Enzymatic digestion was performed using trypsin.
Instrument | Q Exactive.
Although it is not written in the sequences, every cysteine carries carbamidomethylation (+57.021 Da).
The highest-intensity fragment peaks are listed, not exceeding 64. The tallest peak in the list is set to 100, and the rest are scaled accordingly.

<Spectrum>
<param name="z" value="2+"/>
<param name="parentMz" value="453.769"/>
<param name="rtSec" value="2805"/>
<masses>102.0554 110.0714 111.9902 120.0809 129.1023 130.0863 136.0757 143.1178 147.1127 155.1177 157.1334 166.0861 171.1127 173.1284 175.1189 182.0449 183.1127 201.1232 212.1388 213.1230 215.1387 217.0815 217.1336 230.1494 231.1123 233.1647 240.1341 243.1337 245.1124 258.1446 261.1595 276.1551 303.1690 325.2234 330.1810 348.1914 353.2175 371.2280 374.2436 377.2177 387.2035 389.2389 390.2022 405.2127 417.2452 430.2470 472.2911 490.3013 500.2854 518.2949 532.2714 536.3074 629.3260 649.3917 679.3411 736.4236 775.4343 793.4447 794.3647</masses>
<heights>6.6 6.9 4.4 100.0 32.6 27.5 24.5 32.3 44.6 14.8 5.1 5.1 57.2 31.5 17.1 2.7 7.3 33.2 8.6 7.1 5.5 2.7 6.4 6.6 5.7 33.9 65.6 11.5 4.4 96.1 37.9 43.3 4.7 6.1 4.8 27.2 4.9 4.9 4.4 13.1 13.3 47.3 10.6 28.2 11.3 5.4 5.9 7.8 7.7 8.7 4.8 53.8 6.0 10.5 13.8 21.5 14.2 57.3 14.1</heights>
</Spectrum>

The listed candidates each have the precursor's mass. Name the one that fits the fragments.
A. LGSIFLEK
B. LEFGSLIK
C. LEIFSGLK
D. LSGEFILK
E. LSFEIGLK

A - LGSIFLEK.

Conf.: 0.99
Assigned peaks: 147.1127 y1, 276.1551 y2, 389.2389 y3, 536.3074 y4, 649.3917 y5, 736.4236 y6, 793.4447 y7, 171.1127 b2, 258.1446 b3, 371.2280 b4, 518.2949 b5, 129.1023 y1-H2O, 130.0863 y1-NH3, 775.4343 y7-H2O, 240.1341 b3-H2O, 353.2175 b4-H2O, 500.2854 b5-H2O, 143.1178 a2, 230.1494 a3, 490.3013 a5, 173.1284 internal-SI-CO, 183.1127 internal-SI-H2O, 201.1232 internal-SI, 215.1387 internal-LE-CO, 233.1647 internal-IF-CO, 243.1337 internal-LE, 261.1595 internal-IF, 330.1810 internal-SIF-H2O, 348.1914 internal-SIF, 374.2436 internal-IFL, 390.2022 internal-FLE, 405.2127 internal-GSIF, 102.0554 immonium E, 120.0809 immonium F
Likely also present: IDFDLER, charge 2, m/z 454.23; its peaks: 175.1189 y1, 417.2452 y3, 532.2714 y4, 679.3411 y5, 794.3647 y6